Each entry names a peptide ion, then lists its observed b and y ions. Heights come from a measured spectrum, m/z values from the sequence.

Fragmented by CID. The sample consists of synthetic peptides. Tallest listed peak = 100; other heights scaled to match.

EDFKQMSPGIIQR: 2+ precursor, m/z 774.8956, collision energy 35
245.077 [1%] (b2)
303.178 [3%] (y2)
342.214 [1%] (y6(2+))
390.173 [1%] (b6(2+))
392.145 [3%] (b3)
416.262 [13%] (y3)
451.250 [1%] (y8(2+))
482.216 [1%] (b8(2+))
515.279 [1%] (y9(2+))
520.240 [3%] (b4)
529.346 [2%] (y4)
567.268 [1%] (b10(2+))
579.327 [16%] (y10(2+))
586.367 [7%] (y5)
648.299 [9%] (b5)
652.861 [100%] (y11(2+))
683.420 [61%] (y6)
687.840 [1%] (b12(2+))
710.374 [10%] (y12(2+))
770.452 [12%] (y7)
779.339 [2%] (b6)
866.371 [12%] (b7)
901.492 [58%] (y8)
963.424 [1%] (b8)
1020.445 [1%] (b9)
1029.551 [67%] (y9)
1133.530 [6%] (b10)
1157.646 [2%] (y10)
1246.614 [3%] (b11)
1304.714 [1%] (y11)
1374.672 [3%] (b12)
1419.741 [1%] (y12)

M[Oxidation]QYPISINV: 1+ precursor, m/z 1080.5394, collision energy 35
345.213 [1%] (y3)
432.245 [2%] (y4)
439.165 [27%] (b3)
536.217 [3%] (b4)
642.382 [100%] (y6)
649.301 [35%] (b5)
736.333 [10%] (b6)
805.445 [34%] (y7)
849.417 [69%] (b7)
933.504 [2%] (y8)
963.460 [24%] (b8)

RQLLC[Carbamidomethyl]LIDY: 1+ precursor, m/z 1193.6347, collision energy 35
398.251 [1%] (b3)
410.192 [1%] (y3)
511.335 [1%] (b4)
523.276 [1%] (y4)
671.366 [1%] (b5)
683.307 [1%] (y5)
784.450 [2%] (b6)
796.391 [1%] (y6)
897.534 [5%] (b7)
909.475 [1%] (y7)
1012.561 [100%] (b8)
1037.534 [1%] (y8)

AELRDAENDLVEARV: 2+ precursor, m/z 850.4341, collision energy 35
274.187 [1%] (y2)
314.171 [1%] (b3)
345.224 [11%] (y3)
393.193 [1%] (b7(2+))
401.227 [1%] (y7(2+))
450.215 [1%] (b8(2+))
458.248 [1%] (y8(2+))
470.272 [2%] (b4)
474.267 [3%] (y4)
507.728 [1%] (b9(2+))
558.288 [1%] (y10(2+))
564.270 [1%] (b10(2+))
573.336 [2%] (y5)
585.299 [8%] (b5)
613.804 [1%] (b11(2+))
656.336 [1%] (b6)
678.326 [1%] (b12(2+))
686.420 [32%] (y6)
693.852 [1%] (y12(2+))
713.844 [1%] (b13(2+))
750.394 [100%] (y13(2+))
785.379 [7%] (b7)
791.895 [10%] (b14(2+))
801.446 [63%] (y7)
899.422 [2%] (b8)
915.489 [9%] (y8)
1014.449 [34%] (b9)
1044.532 [3%] (y9)
1115.569 [11%] (y10)
1127.533 [4%] (b10)
1226.601 [6%] (b11)
1230.596 [6%] (y11)
1355.644 [16%] (b12)
1426.681 [1%] (b13)
1499.781 [1%] (y13)

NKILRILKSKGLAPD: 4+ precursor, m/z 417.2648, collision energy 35
134.045 [1%] (y1)
209.143 [1%] (b5(3+))
231.098 [11%] (y2)
235.160 [1%] (b4(2+))
243.145 [1%] (b2)
246.838 [1%] (b6(3+))
272.492 [1%] (y8(3+))
284.532 [1%] (b7(3+))
302.135 [1%] (y3)
310.187 [1%] (y9(3+))
313.211 [1%] (b5(2+))
327.231 [1%] (b8(3+))
344.187 [1%] (y7(2+))
347.882 [1%] (y10(3+))
356.229 [1%] (b3)
356.241 [1%] (b9(3+))
369.753 [1%] (b6(2+))
399.915 [1%] (y11(3+))
408.235 [5%] (y8(2+))
417.947 [1%] (b11(3+))
426.295 [1%] (b7(2+))
437.610 [1%] (y12(3+))
455.642 [4%] (b12(3+))
464.777 [1%] (y9(2+))
469.313 [1%] (b4)
472.240 [1%] (y5)
475.305 [1%] (y13(3+))
479.321 [100%] (b13(3+))
490.342 [2%] (b8(2+))
511.671 [6%] (b14(3+))
518.003 [2%] (y14(3+))
521.319 [1%] (y10(2+))
533.858 [1%] (b9(2+))
597.906 [6%] (b10(2+))
599.369 [1%] (y11(2+))
600.335 [1%] (y6)
625.414 [1%] (b5)
626.417 [1%] (b11(2+))
655.911 [1%] (y12(2+))
682.959 [1%] (b12(2+))
687.367 [1%] (y7)
712.453 [1%] (y13(2+))
718.477 [1%] (b13(2+))
738.498 [1%] (b6)
815.462 [1%] (y8)
851.583 [1%] (b7)
928.546 [1%] (y9)

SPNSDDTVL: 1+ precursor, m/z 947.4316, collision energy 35
299.135 [2%] (b3)
332.218 [1%] (y3)
386.167 [3%] (b4)
447.245 [1%] (y4)
501.194 [19%] (b5)
562.272 [1%] (y5)
616.221 [33%] (b6)
649.304 [1%] (y6)
717.269 [21%] (b7)
763.347 [11%] (y7)
816.337 [100%] (b8)
860.400 [1%] (y8)

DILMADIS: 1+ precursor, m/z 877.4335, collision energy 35
334.161 [1%] (y3)
342.202 [2%] (b3)
405.198 [1%] (y4)
473.243 [3%] (b4)
536.238 [2%] (y5)
544.280 [6%] (b5)
649.323 [2%] (y6)
659.307 [18%] (b6)
762.407 [1%] (y7)
772.391 [100%] (b7)